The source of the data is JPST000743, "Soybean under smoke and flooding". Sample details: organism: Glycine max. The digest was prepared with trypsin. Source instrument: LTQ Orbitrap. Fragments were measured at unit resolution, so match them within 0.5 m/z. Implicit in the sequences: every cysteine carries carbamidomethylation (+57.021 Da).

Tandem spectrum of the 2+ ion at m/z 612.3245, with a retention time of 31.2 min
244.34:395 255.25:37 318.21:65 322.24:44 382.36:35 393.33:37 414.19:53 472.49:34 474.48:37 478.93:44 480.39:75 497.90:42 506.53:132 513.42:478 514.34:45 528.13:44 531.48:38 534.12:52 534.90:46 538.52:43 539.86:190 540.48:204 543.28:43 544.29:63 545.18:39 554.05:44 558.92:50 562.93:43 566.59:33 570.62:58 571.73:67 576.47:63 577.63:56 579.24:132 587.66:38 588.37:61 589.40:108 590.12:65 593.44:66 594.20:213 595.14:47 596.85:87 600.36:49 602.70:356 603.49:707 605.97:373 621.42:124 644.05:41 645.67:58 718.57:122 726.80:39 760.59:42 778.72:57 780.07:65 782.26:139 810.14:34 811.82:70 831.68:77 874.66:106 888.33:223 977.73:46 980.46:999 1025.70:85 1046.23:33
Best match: VVHGIDPFDPK
Estimated probability: 99%
Chemical formula: C57H86N14O16; Calculated monoisotopic mass: 1222.6346 Da; Intensity explained: 36%; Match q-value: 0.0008; Observed mass: 1222.634 Da; Order not shown by the fragments: I5-D6, P7-D9, P10-K11
Fragment assignments:
  244.34 y2
  393.33 b4
  506.53 b5 or y4
  513.42 y9(2+)
  621.42 b6
  718.57 y6 or b7
  831.68 y7
  888.33 y8
  980.46 b9
  1025.70 y9